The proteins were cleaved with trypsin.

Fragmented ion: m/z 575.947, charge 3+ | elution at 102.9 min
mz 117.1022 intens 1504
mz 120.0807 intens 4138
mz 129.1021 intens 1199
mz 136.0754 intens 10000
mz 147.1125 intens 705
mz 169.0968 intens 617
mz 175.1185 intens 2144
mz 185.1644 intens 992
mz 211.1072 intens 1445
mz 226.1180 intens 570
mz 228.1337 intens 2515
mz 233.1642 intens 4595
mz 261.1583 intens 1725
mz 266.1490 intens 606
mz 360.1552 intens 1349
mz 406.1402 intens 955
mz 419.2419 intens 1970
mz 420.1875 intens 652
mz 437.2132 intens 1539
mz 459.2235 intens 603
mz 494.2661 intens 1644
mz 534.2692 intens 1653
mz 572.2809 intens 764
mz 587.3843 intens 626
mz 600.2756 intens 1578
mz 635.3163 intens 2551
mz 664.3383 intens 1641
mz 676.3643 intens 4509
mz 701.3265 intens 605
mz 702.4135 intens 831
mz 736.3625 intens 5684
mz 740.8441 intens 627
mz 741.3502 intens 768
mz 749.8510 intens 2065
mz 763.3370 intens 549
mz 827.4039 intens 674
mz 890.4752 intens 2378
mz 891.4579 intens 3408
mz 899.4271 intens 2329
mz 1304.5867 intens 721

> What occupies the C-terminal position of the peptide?
Arginine, i.e. R.

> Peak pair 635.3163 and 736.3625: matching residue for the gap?
The gap equals 101.0462 and corresponds to threonine (T), which has a residue mass of 101.0477.

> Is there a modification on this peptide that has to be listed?
No.

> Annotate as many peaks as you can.
  175.1185 y1
  419.2419 y3
  534.2692 y4
  635.3163 y5
  736.3625 y6
  899.4271 y7
  1304.5867 y11
  701.3265 y12²⁺
  749.8510 y13²⁺
  228.1337 b2
  664.3383 b7
  827.4039 b8
  740.8441 y13-H2O²⁺
  211.1072 b2-NH3
  169.0968 int. PA
  226.1180 int. QP
  266.1490 int. PPA
  360.1552 int. DML
  437.2132 int. PPAGN
  600.2756 int. PPAGNY
  136.0754 imm(Y)
  741.3502 y13-H2O²⁺+i

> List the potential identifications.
{"VQPPAGNYYTTDMLR": "confident, 99%"}

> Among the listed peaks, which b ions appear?
b2, b7 and b8.

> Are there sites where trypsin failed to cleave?
No.

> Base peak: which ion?
The annotation at m/z 136.0754 is imm(Y), which stands for the immonium ion of tyrosine.

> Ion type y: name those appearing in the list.
y1, y3, y4, y5, y6, y7, y11, y12 and y13.